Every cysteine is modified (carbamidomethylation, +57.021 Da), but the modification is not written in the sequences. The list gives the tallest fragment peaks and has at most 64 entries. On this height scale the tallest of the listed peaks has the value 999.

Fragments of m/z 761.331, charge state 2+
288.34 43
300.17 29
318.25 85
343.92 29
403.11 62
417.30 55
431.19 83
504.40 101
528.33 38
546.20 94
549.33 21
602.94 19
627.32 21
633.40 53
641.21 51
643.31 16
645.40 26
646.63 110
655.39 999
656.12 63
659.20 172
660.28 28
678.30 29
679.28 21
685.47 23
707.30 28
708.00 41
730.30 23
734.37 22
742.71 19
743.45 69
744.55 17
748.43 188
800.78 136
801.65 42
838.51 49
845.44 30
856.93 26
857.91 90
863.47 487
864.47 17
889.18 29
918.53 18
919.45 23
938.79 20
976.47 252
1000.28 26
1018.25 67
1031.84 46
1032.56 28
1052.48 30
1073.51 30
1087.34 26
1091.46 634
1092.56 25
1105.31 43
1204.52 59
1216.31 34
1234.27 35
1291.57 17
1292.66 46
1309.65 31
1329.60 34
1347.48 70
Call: DSDIDLDDESELR
Posterior probability: 99%
Not ruled out: nothing close
Calculated monoisotopic mass: 1520.6478 Da
From protein: Transcription elongation factor spt6 (OsJ_19048, B9FKX6)
Residues: 737-749
Species: Oryza sativa
Measured neutral mass: 1520.647 Da
Identified fragments:
288.34 → y2
300.17 → b3-H2O
318.25 → b3
403.11 → a4
417.30 → y3
431.19 → b4
504.40 → y4
528.33 → b5-H2O
546.20 → b5
633.40 → y5
641.21 → b6-H2O
659.20 → b6
730.30 → y6-H2O
748.43 → y6
845.44 → y7-H2O
863.47 → y7
864.47 → y7 13C
889.18 → b8
976.47 → y8
1000.28 → b9-H2O
1018.25 → b9
1073.51 → y9-H2O
1087.34 → b10-H2O
1091.46 → y9
1092.56 → y9 13C
1105.31 → b10
1204.52 → y10
1216.31 → b11-H2O
1329.60 → b12-H2O
1347.48 → b12

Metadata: Source organism: Oryza sativa. Conditions of this sample: material: undifferentiated cultured cells; extract: tryptic digest. Proteins were digested with trypsin. The instrument in this experiment was LTQ Orbitrap. Fragment masses are of low resolution, good to about 0.5 m/z.